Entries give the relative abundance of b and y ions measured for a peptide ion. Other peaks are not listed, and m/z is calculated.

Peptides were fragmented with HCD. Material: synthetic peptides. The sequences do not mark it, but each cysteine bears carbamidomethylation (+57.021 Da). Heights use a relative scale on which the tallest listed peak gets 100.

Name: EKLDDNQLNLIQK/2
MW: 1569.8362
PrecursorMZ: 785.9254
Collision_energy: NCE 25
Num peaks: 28
147.113 35 y1
258.145 67 b2
275.171 100 y2
371.229 56 b3
388.255 60 y3
486.256 28 b4
501.340 32 y4
535.759 11 b9++
592.301 16 b10++
601.283 66 b5
615.382 52 y5
648.843 7 b11++
657.357 9 y11++
712.873 14 b12++
715.326 8 b6
721.404 42 y12++
728.466 41 y6
843.384 14 b7
856.525 21 y7
956.468 19 b8
970.568 75 y8
1070.511 21 b9
1085.595 41 y9
1183.595 32 b10
1200.622 82 y10
1296.679 62 b11
1313.706 93 y11
1424.738 16 b12

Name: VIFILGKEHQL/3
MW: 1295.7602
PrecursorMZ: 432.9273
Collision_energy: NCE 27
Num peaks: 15
132.102 10 y1
213.160 21 b2
260.160 6 y2
356.193 5 y6++
397.219 6 y3
412.735 31 y7++
469.277 23 y8++
526.262 5 y4
542.811 100 y9++
599.353 37 y10++
654.357 4 y5
711.378 49 y6
824.462 83 y7
937.547 14 y8
1084.615 3 y9

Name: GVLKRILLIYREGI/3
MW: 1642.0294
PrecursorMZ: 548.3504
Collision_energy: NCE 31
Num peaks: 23
157.097 16 b2
270.181 3 b3
277.692 4 b5++
319.169 10 y5++
334.234 3 b6++
375.711 6 y6++
390.776 16 b7++
447.318 29 b8++
474.267 37 y4
503.860 19 b9++
554.377 2 b5
585.392 3 b10++
623.388 9 y10++
637.330 100 y5
667.461 6 b6
687.435 40 y11++
743.977 82 y12++
750.414 41 y6
780.545 12 b7
863.499 18 y7
893.629 19 b8
976.583 2 y8
1006.714 5 b9

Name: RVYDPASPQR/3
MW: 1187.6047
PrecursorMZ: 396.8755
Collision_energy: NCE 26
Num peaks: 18
175.119 13 y1
200.619 13 y3++
244.135 7 y4++
256.177 3 b2
267.637 3 b4++
303.178 5 y2
316.164 12 b5++
328.180 5 y6++
395.198 2 b7++
400.230 42 y3
419.240 7 b3
487.262 62 y4
534.267 100 b4
558.299 11 y5
631.320 19 b5
655.352 4 y6
702.357 22 b6
789.389 3 b7

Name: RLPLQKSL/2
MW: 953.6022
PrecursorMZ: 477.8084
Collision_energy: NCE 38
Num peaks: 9
132.102 40 y1
219.134 47 y2
270.192 57 b2
347.229 10 y3
367.245 9 b3
412.261 24 b7++
480.329 96 b4
608.388 100 b5
736.483 40 b6

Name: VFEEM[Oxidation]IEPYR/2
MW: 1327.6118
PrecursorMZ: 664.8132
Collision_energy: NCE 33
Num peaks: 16
175.119 14 y1
247.144 46 b2
338.182 4 y2
376.187 10 b3
412.702 3 y6++
435.235 100 y3
477.223 3 y7++
505.229 5 b4
564.278 49 y4
615.279 4 y9++
652.265 3 b5
677.362 39 y5
824.397 21 y6
953.440 27 y7
1082.482 34 y8
1229.551 6 y9

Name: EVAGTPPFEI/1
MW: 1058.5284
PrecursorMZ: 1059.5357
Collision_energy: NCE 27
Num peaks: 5
505.266 3 y4
602.318 100 y5
703.366 2 y6
831.425 1 y8
928.441 2 b9

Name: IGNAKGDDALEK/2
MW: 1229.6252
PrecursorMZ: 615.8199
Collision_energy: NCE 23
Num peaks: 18
147.113 43 y1
276.155 40 y2
285.156 24 b3
356.193 46 b4
389.239 8 y3
460.277 64 y4
484.288 20 b5
530.767 39 y10++
559.278 90 y11++
575.304 33 y5
656.336 24 b7
747.352 100 y7
771.363 74 b8
842.400 7 b9
875.447 57 y8
946.484 26 y9
955.484 39 b10
1084.527 69 b11

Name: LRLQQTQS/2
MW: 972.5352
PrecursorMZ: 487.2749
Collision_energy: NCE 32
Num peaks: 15
106.050 19 y1
234.108 15 y2
256.171 12 b4++
270.192 6 b2
320.200 19 b5++
335.156 1 y3
370.724 19 b6++
383.277 15 b3
430.733 100 y7++
434.754 5 b7++
511.335 100 b4
639.394 90 b5
704.357 4 y6
740.441 56 b6
868.500 14 b7

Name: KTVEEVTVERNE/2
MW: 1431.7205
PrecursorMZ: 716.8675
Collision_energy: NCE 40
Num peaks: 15
148.060 22 y1
230.150 34 b2
262.103 12 y2
329.218 9 b3
418.204 59 y3
458.261 6 b4
547.247 28 y4
587.304 9 b5
646.315 34 y5
747.363 84 y6
846.432 97 y7
975.474 94 y8
1104.517 100 y9
1203.585 75 y10
1304.633 53 y11

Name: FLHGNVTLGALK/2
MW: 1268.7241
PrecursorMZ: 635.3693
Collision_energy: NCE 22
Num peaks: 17
147.113 5 y1
260.197 3 y2
261.160 3 b2
388.255 1 y4
398.219 16 b3
455.240 2 b4
505.293 100 y10++
561.835 6 y11++
569.283 1 b5
602.387 4 y6
668.352 2 b6
701.456 1 y7
815.499 4 y8
872.520 19 y9
882.483 1 b8
1009.579 6 y10
1123.626 2 b11

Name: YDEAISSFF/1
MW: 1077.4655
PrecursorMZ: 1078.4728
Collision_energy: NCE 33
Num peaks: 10
166.086 3 y1
279.098 70 b2
313.155 17 y2
400.187 2 y3
408.140 72 b3
479.177 100 b4
592.261 8 b5
600.303 2 y5
679.293 3 b6
766.325 1 b7

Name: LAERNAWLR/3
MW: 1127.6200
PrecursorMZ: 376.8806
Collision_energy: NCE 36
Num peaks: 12
175.119 100 y1
185.128 7 b2
288.203 34 y2
408.235 28 y6++
470.272 2 b4
472.757 25 y7++
474.282 27 y3
508.275 89 y8++
545.319 27 y4
584.315 4 b5
659.362 42 y5
841.432 7 b7